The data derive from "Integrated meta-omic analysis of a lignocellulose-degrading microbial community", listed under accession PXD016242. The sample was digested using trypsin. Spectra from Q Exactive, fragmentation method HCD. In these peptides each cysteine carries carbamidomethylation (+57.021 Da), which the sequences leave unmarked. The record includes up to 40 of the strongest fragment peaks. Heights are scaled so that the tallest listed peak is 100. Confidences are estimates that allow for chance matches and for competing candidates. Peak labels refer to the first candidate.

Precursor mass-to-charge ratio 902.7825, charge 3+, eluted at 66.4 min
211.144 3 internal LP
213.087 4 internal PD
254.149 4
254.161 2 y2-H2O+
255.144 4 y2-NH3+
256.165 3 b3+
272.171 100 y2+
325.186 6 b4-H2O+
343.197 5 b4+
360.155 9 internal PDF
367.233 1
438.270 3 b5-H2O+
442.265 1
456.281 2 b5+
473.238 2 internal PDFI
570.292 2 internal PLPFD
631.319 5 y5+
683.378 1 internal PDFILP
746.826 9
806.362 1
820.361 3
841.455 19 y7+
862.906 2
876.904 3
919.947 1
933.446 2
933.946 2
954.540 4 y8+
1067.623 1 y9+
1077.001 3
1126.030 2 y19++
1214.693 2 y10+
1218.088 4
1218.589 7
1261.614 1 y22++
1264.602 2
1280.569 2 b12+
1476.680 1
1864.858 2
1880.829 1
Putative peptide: AIASLVSDEELNPDFILPLPFDPR, carrying a calcium ion in place of two protons (+37.947 Da) at an undetermined site (0.40)